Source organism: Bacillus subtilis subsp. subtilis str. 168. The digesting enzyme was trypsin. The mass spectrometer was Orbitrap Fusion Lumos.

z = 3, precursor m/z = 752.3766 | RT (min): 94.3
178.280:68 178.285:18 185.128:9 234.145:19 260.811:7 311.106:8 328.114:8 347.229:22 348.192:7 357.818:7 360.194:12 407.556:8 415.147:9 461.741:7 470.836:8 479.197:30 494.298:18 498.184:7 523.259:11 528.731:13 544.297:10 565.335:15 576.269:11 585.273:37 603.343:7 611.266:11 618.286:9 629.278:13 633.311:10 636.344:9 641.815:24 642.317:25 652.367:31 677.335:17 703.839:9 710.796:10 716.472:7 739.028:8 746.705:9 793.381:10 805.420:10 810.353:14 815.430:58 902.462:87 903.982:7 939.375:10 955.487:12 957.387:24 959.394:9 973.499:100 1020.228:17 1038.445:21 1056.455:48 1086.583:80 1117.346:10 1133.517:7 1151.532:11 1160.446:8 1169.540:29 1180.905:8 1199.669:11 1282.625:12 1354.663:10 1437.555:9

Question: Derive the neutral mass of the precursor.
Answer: From (m/z − 1.00728) × 3 we get 2254.108 Da.

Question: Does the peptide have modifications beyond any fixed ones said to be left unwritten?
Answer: Yes, the peptide carries oxidation on M8.

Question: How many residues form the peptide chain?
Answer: Peptide length = 20 residues.

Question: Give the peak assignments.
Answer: 185.128 [int(LA)], 234.145 [y2+], 311.106 [int(YM[+15.9949])], 328.114 [b3-H2O+], 347.229 [y3+], 348.192 [int(FLS)], 360.194 [int(M[+15.9949]VL)], 415.147 [b4-H2O+], 494.298 [y4+], 523.259 [int(LYM[+15.9949]V)], 565.335 [y5+], 629.278 [b6-H2O+], 652.367 [y6+], 746.705 [precursor-NH3+++], 810.353 [b7+], 815.430 [y7+], 902.462 [y8+], 939.375 [b8-H2O+], 957.387 [b8+], 973.499 [y9+], 1038.445 [b9-H2O+], 1056.455 [b9+], 1086.583 [y10+], 1151.532 [b10-H2O+], 1169.540 [b10+], 1199.669 [y11+], 1282.625 [b11+]

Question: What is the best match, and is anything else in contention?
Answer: ETDSTLYM[+15.9949]VLLASYSAFLSK
Confidence in the match: 99%

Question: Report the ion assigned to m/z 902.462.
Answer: That peak, m/z 902.462, is y8+: the last 8 residues (SYSAFLSK), charge 1+.